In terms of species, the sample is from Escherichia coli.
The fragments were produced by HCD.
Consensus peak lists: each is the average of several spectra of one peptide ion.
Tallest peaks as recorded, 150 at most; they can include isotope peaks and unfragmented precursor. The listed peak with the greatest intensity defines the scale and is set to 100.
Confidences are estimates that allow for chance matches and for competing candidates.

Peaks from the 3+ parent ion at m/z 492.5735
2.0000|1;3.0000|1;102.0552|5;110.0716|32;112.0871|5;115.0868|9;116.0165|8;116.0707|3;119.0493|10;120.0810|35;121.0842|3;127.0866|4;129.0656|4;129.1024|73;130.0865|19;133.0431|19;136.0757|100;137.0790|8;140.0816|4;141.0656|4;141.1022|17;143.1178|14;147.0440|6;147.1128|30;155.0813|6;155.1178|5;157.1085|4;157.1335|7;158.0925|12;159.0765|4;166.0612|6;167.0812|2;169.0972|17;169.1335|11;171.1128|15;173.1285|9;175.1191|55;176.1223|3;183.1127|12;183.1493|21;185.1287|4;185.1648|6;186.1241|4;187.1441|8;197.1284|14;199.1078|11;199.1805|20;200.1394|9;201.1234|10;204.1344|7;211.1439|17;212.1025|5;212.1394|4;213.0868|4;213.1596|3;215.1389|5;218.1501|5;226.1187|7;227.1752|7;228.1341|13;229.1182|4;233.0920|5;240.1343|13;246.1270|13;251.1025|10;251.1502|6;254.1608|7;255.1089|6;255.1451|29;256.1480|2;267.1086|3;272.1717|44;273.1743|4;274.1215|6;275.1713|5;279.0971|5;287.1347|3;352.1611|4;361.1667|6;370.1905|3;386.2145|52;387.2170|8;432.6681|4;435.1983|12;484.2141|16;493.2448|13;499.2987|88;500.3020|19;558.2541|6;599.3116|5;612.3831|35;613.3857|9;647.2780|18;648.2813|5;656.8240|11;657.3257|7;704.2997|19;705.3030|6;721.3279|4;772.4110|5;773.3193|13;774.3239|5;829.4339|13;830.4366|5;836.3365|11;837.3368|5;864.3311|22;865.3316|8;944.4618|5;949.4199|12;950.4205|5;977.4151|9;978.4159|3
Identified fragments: y1 175.1191, y2 272.1717, y3 386.2145, y4 499.2987, y5 612.3831, y6 772.4110, y7 829.4339, y8 944.4618, y10++ 599.3116, y11++ 656.8240, b2 279.0971, b3 435.1983, b5 647.2780, b6 704.2997, b7 864.3311, b7++ 432.6681, b8 977.4151, y1-H2O 157.1085, y1-NH3 158.0925, y2-H2O 254.1608, y2-NH3 255.1451, a2 251.1025, a7 836.3365, a8 949.4199, int. LL-CO 199.1805, int. LN-CO 200.1394, int. NP 212.1025, int. PN[Deamidated] 213.0868, int. LL 227.1752, int. LN 228.1341, int. C[Carbamidomethyl]L-CO 246.1270, int. C[Carbamidomethyl]L 274.1215, int. DRPN[Deamidated] 484.2141, imm(R-NH3) 112.0871, imm(C(cam)) 133.0431, imm(Y) 136.0757, imm(Y) 13C 137.0790, y1 13C 176.1223, y2-NH3 13C 256.1480, y2 13C 273.1743, y3 13C 387.2170, y4 13C 500.3020, y5 13C 613.3857, b5 13C 648.2813, y11++ 13C 657.3257, b6 13C 705.3030, y7 13C 830.4366, a7 13C 837.3368, b7 13C 865.3316, a8 13C 950.4205, b8 13C 978.4159
Plausible peptides:
* YDRPN[Deamidated]GC[Carbamidomethyl]LLNPR (0.99)
Share of listed intensity explained: 57%
Protein match: Dipeptide transport ATP-binding protein DppD (dppD, P0AAG0)
Protein positions: 278-289
Species: Escherichia coli
Order taken from the database: none